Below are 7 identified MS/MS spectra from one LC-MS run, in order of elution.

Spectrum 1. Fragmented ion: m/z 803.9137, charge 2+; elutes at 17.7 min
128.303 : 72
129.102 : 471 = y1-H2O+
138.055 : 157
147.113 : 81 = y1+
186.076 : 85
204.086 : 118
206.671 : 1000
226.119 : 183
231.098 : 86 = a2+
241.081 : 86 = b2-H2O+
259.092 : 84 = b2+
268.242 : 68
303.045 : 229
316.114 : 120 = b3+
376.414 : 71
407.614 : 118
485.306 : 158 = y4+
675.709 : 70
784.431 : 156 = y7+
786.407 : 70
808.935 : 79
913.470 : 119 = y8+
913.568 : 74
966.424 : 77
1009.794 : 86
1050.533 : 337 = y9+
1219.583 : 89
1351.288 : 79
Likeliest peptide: EEGLKHEANNPQLK
ID confidence: 99%
PTMs: none
Calculated monoisotopic mass: 1605.8111 Da
Backbone bonds with an ion: 7 of 13

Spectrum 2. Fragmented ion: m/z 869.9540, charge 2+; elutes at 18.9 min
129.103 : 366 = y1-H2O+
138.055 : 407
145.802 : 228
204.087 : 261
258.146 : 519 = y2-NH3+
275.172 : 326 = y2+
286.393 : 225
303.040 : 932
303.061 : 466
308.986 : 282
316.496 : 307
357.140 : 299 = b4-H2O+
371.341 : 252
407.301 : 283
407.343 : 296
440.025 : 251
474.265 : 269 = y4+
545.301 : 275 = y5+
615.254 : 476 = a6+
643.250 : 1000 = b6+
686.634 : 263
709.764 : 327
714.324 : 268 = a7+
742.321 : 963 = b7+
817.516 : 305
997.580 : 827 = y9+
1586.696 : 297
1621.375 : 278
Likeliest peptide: DATSMHVKPQVAAQQK
ID confidence: 90%
PTMs: none
Calculated monoisotopic mass: 1737.8832 Da
Backbone bonds with an ion: 5 of 15

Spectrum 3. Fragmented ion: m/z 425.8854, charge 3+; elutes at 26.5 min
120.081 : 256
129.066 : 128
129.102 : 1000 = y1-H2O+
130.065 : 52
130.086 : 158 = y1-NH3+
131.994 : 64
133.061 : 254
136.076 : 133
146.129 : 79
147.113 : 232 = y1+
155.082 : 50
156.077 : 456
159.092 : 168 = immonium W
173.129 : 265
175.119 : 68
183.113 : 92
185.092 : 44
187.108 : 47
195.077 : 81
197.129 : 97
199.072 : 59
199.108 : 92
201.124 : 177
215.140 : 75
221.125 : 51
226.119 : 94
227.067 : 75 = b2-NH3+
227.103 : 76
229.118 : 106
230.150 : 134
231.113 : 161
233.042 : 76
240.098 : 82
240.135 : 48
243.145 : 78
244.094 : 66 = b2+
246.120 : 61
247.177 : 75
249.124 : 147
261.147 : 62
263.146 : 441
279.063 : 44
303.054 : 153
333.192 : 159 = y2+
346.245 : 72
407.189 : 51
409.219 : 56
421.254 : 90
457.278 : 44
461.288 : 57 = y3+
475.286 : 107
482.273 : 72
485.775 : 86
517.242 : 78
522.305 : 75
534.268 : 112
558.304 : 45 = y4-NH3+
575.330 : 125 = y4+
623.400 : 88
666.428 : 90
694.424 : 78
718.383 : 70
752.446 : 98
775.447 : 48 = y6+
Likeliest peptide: DQQESLNKWK
ID confidence: 90%
PTMs: none
Calculated monoisotopic mass: 1274.6255 Da
Backbone bonds with an ion: 6 of 9

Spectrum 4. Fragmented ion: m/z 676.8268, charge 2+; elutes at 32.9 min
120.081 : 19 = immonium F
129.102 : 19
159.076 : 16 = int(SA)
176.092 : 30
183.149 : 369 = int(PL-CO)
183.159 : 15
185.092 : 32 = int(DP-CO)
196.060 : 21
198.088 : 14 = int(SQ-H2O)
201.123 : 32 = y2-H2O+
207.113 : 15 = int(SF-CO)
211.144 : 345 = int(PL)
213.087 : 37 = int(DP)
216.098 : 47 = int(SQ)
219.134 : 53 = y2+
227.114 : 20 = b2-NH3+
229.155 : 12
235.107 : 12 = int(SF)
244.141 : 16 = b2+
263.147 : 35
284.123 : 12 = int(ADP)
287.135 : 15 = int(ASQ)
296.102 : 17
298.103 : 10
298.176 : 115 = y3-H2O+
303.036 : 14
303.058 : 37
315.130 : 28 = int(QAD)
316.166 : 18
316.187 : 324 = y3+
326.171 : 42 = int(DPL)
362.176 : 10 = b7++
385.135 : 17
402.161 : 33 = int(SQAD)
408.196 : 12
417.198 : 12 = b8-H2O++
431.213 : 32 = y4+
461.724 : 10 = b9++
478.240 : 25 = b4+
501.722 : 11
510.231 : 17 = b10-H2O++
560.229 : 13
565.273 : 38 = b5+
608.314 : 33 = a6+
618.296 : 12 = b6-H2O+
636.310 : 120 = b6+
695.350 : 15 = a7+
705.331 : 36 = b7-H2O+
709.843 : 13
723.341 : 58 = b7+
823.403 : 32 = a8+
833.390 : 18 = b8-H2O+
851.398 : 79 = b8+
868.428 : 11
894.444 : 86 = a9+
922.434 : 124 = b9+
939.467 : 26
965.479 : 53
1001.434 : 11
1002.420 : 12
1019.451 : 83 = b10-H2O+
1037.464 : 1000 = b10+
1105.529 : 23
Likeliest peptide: SRSFSASQADPLS
ID confidence: 99%
PTMs: none
Calculated monoisotopic mass: 1351.6368 Da
Backbone bonds with an ion: 9 of 12

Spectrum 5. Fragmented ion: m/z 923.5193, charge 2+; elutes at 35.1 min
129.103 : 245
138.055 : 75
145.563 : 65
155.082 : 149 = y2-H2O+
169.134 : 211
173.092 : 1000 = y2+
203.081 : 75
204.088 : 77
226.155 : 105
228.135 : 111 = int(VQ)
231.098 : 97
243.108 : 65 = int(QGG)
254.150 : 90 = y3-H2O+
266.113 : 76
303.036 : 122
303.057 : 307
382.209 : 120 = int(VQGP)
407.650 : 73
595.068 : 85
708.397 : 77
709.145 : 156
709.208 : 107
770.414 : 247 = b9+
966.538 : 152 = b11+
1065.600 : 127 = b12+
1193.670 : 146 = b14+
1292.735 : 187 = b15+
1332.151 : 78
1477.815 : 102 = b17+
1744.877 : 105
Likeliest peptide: KAVQGGGATPVVGAVQGPVPG
ID confidence: 90%
PTMs: none
Calculated monoisotopic mass: 1845.0108 Da
Backbone bonds with an ion: 7 of 20

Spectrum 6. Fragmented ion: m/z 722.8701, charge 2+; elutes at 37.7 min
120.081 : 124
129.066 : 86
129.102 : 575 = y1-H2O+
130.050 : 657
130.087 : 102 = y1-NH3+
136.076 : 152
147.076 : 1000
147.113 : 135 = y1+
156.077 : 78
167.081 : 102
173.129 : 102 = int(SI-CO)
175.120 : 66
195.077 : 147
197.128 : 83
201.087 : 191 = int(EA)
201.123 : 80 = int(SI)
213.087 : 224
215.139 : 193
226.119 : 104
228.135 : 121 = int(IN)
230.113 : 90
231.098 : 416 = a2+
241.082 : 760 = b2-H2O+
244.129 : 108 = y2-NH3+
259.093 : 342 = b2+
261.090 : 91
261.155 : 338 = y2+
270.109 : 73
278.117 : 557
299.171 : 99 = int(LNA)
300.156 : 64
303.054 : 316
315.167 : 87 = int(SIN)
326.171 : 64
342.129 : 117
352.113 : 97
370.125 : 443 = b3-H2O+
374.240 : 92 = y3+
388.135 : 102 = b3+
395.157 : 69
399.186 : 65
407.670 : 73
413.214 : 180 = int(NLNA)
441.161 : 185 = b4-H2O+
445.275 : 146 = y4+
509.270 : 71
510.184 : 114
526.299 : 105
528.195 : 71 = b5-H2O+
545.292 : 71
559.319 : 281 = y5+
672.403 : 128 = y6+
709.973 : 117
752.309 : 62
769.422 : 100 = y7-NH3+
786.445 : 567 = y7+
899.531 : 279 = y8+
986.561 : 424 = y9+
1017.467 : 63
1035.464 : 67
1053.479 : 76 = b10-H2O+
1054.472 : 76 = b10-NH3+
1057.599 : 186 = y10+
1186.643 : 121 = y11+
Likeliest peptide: EEEASINLNAINK
ID confidence: 99%
PTMs: none
Calculated monoisotopic mass: 1443.7205 Da
Backbone bonds with an ion: 11 of 12

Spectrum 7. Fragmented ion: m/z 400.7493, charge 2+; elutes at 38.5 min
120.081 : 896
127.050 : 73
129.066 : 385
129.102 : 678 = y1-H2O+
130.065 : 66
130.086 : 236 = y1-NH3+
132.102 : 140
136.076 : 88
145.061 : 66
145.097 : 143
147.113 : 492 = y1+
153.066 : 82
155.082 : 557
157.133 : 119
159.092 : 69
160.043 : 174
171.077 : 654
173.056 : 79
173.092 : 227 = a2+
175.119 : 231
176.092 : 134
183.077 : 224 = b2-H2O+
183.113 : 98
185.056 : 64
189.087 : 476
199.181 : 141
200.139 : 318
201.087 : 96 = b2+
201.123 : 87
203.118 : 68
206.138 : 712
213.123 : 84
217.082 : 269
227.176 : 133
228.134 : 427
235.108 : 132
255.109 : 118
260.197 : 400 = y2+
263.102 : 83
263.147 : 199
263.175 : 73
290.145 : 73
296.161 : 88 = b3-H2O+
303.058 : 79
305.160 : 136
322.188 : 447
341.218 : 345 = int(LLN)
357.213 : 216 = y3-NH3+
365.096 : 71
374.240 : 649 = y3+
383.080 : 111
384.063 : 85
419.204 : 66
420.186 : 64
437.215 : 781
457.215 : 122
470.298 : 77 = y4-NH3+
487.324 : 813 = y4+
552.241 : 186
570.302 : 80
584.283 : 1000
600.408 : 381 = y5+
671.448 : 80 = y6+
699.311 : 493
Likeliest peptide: EALLNIK
ID confidence: 99%
PTMs: none
Calculated monoisotopic mass: 799.4804 Da
Backbone bonds with an ion: 6 of 6

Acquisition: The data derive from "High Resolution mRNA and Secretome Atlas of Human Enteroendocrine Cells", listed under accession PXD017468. The sample material stems from Homo sapiens. Sample conditions: material: organoid conditioned medium; treatment: forskolin; dose: 10 µM; time: 24 h secretion after 5 days differentiation; extract: 10 kDa filtrate, endogenous peptides. For digestion, trypsin was used. Fragmentation by HCD; spectra measured on Q Exactive HF.